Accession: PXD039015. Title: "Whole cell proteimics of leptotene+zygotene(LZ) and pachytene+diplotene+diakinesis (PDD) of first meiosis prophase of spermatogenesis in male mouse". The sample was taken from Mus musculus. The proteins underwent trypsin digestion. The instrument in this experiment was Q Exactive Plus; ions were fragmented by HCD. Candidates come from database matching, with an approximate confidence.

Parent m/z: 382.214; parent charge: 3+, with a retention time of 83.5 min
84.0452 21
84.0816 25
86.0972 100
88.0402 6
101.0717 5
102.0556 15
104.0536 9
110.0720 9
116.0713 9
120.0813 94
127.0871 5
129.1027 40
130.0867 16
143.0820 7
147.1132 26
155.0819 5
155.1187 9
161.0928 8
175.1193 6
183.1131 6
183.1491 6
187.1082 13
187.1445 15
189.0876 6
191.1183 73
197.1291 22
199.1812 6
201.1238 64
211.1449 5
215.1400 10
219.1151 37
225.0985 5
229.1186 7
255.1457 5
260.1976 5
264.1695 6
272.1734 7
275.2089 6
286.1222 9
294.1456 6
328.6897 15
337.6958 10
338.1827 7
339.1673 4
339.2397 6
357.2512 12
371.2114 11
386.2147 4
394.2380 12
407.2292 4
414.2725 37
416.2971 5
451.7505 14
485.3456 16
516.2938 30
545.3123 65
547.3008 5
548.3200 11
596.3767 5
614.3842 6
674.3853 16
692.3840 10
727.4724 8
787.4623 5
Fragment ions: 147.1132 [y1 +K], 674.3853 [y5], 337.6958 [y5^2], 787.4623 [y6 +L], 394.2380 [y6^2], 451.7505 [y7^2 +D], 129.1027 [y1-18], 130.0867 [y1-17], 328.6897 [y5-18^2], 102.0556 [a1], 215.1400 [a2], 84.0452 [immonium E-18], 84.0816 [immonium K-17], 86.0972 [immonium L/I], 88.0402 [immonium D]
Match: ELDLLREEK - near certain, 99%
Mods: none
Calculated mass: 1143.6136 Da
Bonds covered: 4 of 8
From protein: Synaptonemal complex central element protein 1 (Syce1, Q9D495)
Order not shown by the fragments: E1-L2, L5-E8